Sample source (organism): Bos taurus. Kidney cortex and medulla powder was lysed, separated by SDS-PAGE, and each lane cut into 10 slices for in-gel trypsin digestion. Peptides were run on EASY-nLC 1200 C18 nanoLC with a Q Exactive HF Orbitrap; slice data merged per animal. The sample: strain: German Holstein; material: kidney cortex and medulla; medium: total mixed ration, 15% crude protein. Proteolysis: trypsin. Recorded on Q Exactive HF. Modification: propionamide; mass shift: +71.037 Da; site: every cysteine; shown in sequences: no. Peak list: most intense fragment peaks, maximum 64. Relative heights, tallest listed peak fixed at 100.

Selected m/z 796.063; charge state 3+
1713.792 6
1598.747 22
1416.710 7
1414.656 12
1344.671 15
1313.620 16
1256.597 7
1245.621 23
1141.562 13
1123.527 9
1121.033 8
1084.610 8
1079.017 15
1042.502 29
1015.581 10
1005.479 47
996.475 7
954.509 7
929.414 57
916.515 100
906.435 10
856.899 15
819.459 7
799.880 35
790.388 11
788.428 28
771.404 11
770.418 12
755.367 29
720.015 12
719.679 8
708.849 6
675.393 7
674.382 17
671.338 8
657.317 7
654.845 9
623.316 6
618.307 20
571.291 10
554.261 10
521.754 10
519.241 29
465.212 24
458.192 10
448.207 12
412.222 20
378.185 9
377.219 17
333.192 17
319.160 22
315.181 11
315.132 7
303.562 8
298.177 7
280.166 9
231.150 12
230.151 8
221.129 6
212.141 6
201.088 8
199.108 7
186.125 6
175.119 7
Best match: KTFPTVNPSTGDVICHVAEGDK (0.99)
Modifications: only the fixed ones
Matched intensity: 73%
Backbone bonds with an ion: 16 of 21
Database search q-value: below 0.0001
Species: Bos taurus
Neutral mass: 2385.167 Da
Ions assigned:
199.108 int. PT
201.088 int. AE
212.141 b2-H2O
230.151 b2
280.166 int. PTV-H2O
298.177 int. PTV
319.160 y3
377.219 b3
378.185 y7 2+
412.222 int. PTVN
448.207 y4
458.192 int. PSTGD
465.212 y8 2+
519.241 y5
521.754 y9 2+
571.291 y10 2+
618.307 y6
623.316 b12 2+
657.317 y12 2+
674.382 b6
719.679 y20 3+
720.015 y20 3+ 13C
755.367 y7
770.418 b7-H2O
771.404 b7-NH3
788.428 b7
790.388 prec-NH3 3+
799.880 y15 2+
856.899 y16 2+
906.435 y17 2+
929.414 y8
954.509 b9-H2O
996.475 y19-H2O 2+
1005.479 y19 2+
1042.502 y9
1079.017 y20 2+
1121.033 y21-NH3 2+
1141.562 y10
1245.621 b12
1256.597 y11
1313.620 y12
1344.671 b13
1414.656 y13
1598.747 y15